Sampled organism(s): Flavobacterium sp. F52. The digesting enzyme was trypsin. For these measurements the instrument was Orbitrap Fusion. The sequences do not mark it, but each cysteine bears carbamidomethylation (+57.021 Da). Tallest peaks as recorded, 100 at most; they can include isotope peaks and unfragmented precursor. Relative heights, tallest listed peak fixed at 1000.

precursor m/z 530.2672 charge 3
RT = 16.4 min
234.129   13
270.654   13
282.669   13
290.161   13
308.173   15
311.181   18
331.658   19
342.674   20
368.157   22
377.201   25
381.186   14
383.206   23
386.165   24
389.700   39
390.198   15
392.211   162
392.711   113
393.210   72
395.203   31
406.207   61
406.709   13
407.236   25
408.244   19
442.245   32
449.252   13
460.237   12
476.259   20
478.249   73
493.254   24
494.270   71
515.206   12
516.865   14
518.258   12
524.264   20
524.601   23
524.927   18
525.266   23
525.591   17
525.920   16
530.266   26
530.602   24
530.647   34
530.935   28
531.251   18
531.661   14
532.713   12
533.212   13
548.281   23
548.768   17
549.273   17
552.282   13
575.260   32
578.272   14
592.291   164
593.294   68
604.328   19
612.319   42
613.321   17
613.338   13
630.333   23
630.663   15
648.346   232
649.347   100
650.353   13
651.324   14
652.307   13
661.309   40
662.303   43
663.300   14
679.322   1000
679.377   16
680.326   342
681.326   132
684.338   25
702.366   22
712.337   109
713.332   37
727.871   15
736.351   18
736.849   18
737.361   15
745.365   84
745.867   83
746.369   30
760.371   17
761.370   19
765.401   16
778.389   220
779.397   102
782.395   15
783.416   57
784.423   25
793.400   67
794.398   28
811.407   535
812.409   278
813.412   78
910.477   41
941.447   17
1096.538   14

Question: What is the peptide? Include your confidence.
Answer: VGLHSPGYVSNTTEK
Assignment confidence: 0.99

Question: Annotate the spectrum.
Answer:
int GLH: 308.173
y3: 377.201
y7-NH3 2+: 381.186
y7 2+: 389.700
y7 2+ iso1: 390.198
int GLHS: 395.203
b8 2+: 406.207
b8 2+ iso1: 406.709
b4: 407.236
y4-H2O: 460.237
b5-H2O: 476.259
y4: 478.249
b5: 494.270
prec-H2O 3+: 524.264
prec-H2O 3+ iso1: 524.601
prec 3+: 530.266
prec 3+ iso1: 530.602
prec 3+ iso2: 530.935
y5-NH3: 575.260
y5: 592.291
y5 iso1: 593.294
b7-H2O: 630.333
b7: 648.346
b7 iso1: 649.347
b7 iso2: 650.353
y6-H2O: 661.309
y6-NH3: 662.303
y6-NH3 iso1: 663.300
y6: 679.322
y6 iso1: 680.326
y6 iso2: 681.326
y14 2+: 745.365
y14 2+ iso1: 745.867
y14 2+ iso2: 746.369
y7-NH3: 761.370
y7: 778.389
y7 iso1: 779.397
a8: 783.416
a8 iso1: 784.423
b8-H2O: 793.400
b8-H2O iso1: 794.398
b8: 811.407
b8 iso1: 812.409
b8 iso2: 813.412
b9: 910.477
y8: 941.447